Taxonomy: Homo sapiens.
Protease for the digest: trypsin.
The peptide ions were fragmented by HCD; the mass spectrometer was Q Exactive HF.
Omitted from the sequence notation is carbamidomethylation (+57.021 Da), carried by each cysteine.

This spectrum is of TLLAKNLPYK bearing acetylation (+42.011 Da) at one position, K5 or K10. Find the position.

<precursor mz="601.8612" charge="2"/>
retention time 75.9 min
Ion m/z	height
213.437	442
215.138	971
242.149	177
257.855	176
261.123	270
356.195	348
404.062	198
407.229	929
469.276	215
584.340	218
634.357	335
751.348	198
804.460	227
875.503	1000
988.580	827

y3+ at 407.229 and y5+ at 634.357 will fit K5 but will not fit K10. The modification resides on K5; written in full, TLLAK(ac)NLPYK.

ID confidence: near certain
Peak assignments:
215.138	b2+
242.149	AK(ac) internal
261.123	PY internal
356.195	AK(ac)N internal
407.229	y3+
469.276	LAK(ac)N internal
634.357	y5+
804.460	y6+
875.503	y7+
988.580	y8+